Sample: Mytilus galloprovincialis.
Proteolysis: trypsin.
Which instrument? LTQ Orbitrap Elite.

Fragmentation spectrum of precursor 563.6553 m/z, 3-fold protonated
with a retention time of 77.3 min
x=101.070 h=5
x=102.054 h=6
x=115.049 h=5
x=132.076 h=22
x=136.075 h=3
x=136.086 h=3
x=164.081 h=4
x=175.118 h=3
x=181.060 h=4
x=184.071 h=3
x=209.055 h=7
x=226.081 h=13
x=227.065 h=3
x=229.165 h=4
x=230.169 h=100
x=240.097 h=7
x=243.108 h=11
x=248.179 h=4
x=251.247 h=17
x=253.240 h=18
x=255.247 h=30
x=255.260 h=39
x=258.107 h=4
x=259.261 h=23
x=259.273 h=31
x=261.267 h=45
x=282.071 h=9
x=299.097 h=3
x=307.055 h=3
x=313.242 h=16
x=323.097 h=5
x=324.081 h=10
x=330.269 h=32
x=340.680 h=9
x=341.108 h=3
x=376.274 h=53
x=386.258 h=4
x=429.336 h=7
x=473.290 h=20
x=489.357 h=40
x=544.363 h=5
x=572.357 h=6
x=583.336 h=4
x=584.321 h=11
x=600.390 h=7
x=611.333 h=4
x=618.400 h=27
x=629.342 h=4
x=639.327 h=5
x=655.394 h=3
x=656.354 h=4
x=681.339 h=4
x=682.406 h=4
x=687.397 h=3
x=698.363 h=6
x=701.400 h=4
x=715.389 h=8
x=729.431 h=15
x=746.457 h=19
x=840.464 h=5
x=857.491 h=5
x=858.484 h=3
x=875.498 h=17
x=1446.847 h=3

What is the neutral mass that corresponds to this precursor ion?
The neutral mass is 1687.944 Da, from (m/z − 1.00728) × 3.

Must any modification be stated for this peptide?
Yes. On the peptide: a TMT 6/10/11-plex tag on K4 and a TMT 6/10/11-plex tag on K10.

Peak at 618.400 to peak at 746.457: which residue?
It works out to 128.057, which fits glutamine (Q) (residue mass 128.059).

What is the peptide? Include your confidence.
* NQDK(tmt)VEQELK(tmt) (confidence 99%)

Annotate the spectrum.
{"y1": 376.274, "y2": 489.357, "y3": 618.400, "y4": 746.457, "y5": 875.498, "y8": 1446.847, "b2": 243.108, "b4": 715.389, "y3-H2O": 600.390, "y4-NH3": 729.431, "y5-H2O": 857.491, "b2-NH3": 226.081, "b3-NH3": 341.108, "b4-NH3": 698.363, "a4": 687.397, "int. DK(tmt)V": 572.357, "int. DK(tmt)VE": 701.400, "imm(Q)": 101.070, "imm(E)": 102.054, "cleaved tag": 230.169}

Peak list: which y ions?
y1, y2, y3, y4, y5 and y8.

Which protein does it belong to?
Mesencephalic astrocyte-derived neurotrophic factor homolog (MGAL_10B080209, A0A8B6DAP3), residues 50 to 59.

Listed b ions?
b2 and b4.